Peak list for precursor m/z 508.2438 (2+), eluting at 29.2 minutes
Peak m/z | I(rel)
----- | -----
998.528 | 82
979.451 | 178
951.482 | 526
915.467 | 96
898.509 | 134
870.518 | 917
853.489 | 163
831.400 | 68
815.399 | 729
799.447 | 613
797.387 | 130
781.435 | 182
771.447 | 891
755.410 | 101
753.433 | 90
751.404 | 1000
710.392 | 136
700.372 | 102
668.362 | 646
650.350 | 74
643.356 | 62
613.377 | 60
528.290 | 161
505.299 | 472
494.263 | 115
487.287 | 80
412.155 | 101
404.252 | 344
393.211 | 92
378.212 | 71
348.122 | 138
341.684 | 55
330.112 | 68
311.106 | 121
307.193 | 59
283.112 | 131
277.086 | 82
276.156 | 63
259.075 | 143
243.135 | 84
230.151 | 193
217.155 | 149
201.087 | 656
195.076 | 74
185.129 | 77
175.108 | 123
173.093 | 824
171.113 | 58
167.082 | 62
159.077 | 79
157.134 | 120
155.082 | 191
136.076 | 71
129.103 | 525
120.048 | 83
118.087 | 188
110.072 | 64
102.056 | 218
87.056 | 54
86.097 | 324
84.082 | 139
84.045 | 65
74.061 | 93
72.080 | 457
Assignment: AEM[Oxidation]YTKTGV (99%)
Modified residues: oxidation on M3; Elemental formula: C43H70N10O16S; Monoisotopic mass: 1014.4692 Da; Matched intensity: 48%; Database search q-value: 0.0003; Residues whose order the peaks leave open: A1-E2
Fragment assignments: y1 = 118.09, y2 = 175.11, y3 = 276.16, y4 = 404.25, y5 = 505.30, y6 = 668.36, y7 = 815.40, b2 = 201.09, b3 = 348.12, y5-H2O = 487.29, y6-H2O = 650.35, y7-CH4SO = 751.40, y7-H2O = 797.39, b3-H2O = 330.11, a2 = 173.09, internal-YTK = 393.21, internal-M[Oxidation]YT = 412.16, internal-YTKT = 494.26, Imm-V = 72.08, Imm-T = 74.06, Imm-E-H2O = 84.05, Imm-K-NH3 = 84.08, Imm-E = 102.06, Imm-Y = 136.08

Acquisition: Organism of origin: Homo sapiens. Tissue or cell lysis in CHAPS buffer, MHC I immunoprecipitation with W6/32 antibody beads, acid elution, C18 stage-tip peptide isolation; nanoLC-MS/MS on Orbitrap (Q Exactive HF / HF-X), positive mode, data-dependent acquisition. Sample conditions: extract: MHC class I immunoprecipitated peptides. No enzymatic digestion preceded the measurement of these peptides.